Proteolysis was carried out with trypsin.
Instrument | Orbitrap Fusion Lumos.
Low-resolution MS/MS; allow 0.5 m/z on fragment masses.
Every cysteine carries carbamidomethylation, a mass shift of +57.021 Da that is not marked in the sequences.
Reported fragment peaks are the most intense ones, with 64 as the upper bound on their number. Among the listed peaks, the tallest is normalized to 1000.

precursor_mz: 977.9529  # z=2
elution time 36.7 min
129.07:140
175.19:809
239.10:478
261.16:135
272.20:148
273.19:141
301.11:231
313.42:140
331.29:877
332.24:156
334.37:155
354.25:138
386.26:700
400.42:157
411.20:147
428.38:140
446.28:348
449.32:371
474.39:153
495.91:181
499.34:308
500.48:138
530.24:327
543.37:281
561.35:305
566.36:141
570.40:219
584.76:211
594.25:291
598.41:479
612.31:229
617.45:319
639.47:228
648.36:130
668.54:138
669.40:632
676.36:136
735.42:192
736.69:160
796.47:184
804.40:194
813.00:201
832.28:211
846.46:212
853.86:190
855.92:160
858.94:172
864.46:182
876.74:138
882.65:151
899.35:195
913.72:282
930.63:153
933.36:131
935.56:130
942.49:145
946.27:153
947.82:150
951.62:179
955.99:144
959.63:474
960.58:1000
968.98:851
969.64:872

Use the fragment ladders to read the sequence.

The precursor has m/z 977.9529 and charge 2+, which gives a neutral mass of 1953.891 Da.

For the y series, read from the C-terminus and start from water plus a proton (19.018):
y1 175.19: +156.17 = R
y2 331.29: +156.10 = R
y3 446.28: +114.99 = D
y4 561.35: +115.07 = D
y5 676.36: +115.01 = D
How far from the last y ion to MH+? 1278.54 = residues left unassigned

b-ion series, N-terminus onward, starting at 1.007 (a proton):
b2 239.10: +238.09 = a gap that fits H + T (order open)
b3 386.26: +147.16 = F
b4 499.34: +113.08 = L/I
b5 598.41: +99.07 = V
b6 735.42: +137.01 = H
b7 864.46: +129.04 = E
b8 951.62: +87.16 = S

The complement of y 676.36 lies 327.93 from b 951.62: residues left unassigned

Reading, N- to C-terminus: (238.09 Da)FLVHES(327.93 Da)DDDRR (unresolved stretches are given as masses). Mass does not tell L from I, so L stands for either.

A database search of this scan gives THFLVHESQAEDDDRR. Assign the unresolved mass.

Gap 238.09 -> TH (238.107)
Gap 327.93 -> QAE (328.138)
Peptide mass: 1953.893 Da (calculated).

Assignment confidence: secure, 99%
Assigned peaks:
175.19  y1
331.29  y2
446.28  y3
561.35  y4
676.36  y5
858.94  y14 2+
239.10  b2
386.26  b3
499.34  b4
598.41  b5
735.42  b6
864.46  b7
951.62  b8
543.37  y4-H2O
846.46  b7-H2O
570.40  a5
968.98  precursor-H2O 2+
500.48  b4 iso1